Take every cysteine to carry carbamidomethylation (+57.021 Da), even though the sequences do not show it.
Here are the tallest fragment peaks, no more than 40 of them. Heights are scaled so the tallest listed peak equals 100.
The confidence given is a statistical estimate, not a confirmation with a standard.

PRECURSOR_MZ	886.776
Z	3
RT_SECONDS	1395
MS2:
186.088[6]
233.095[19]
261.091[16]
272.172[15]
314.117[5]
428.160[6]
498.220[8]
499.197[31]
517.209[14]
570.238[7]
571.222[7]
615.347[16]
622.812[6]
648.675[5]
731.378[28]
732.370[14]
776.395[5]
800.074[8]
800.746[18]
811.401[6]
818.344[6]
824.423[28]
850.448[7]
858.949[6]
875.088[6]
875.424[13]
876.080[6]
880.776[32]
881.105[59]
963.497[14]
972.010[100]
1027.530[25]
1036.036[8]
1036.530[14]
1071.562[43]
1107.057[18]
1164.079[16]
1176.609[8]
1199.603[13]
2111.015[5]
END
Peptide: EMANAAQPEESTKKEGVKDTPQAAK
Match confidence: 90%
Modifications: none | Backbone bonds with an ion: 8 of 24
Annotated peaks:
186.088	internal AN
233.095	a2
261.091	b2
314.117	b3-H2O
428.160	b4-H2O
499.197	b5-H2O
517.209	b5
570.238	b6-H2O
571.222	b6-NH3
615.347	y6
776.395	y22³⁺
800.074	y23³⁺
850.448	y16-NH3²⁺
858.949	y16²⁺
880.776	prec-H2O³⁺
881.105	prec-NH3³⁺
963.497	y18-NH3²⁺
972.010	y18²⁺
1027.530	y19-NH3²⁺
1036.036	y19²⁺
1036.530	y19²⁺ iso1
1071.562	y20²⁺
1107.057	y21²⁺
1164.079	y22²⁺
1199.603	y23²⁺

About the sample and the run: Derived from Homo sapiens. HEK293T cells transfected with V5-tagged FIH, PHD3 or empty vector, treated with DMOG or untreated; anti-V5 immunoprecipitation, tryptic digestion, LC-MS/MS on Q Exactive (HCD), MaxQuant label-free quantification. Recorded for this sample: strain: HEK293T; medium: DMEM with 10% fetal calf serum and 2 mM glutamine; method: Q Exactive, HCD, label-free. Peptides were produced with trypsin as the protease. Tandem mass spectra were obtained by HCD.